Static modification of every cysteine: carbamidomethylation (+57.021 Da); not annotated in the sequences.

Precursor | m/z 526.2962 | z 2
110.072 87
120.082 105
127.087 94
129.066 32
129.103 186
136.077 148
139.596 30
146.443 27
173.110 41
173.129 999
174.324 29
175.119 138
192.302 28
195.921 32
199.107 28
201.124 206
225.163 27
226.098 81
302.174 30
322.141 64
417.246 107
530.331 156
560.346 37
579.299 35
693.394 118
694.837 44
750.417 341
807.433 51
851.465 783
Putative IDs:
  SITGYILER - 99%
Mass error: +6.5 ppm
Matched intensity: 76%
Protein match: Titin (TTN, A0ABM5EUM0)
Position in protein: 20499-20507
Taxon: Pogona vitticeps
Ion assignments:
ion	m/z
y1 +R	175.12
y3 +LE	417.25
y4 +I	530.33
y5 +Y	693.39
y6 +G	750.42
y7 +T	851.47
b2 +SI	201.12
b3 +T	302.17
a2	173.13
int TGY	322.14
immonium Y	136.08

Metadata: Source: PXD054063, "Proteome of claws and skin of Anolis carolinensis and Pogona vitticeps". Species in the dataset: Anolis carolinensis and Pogona vitticeps. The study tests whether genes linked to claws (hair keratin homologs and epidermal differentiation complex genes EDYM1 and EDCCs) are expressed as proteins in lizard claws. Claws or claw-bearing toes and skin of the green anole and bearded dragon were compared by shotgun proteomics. Sample conditions: material: back skin. Enzyme used for proteolysis: trypsin. Peptides were fragmented with HCD and the spectra were recorded on Orbitrap Exploris 480.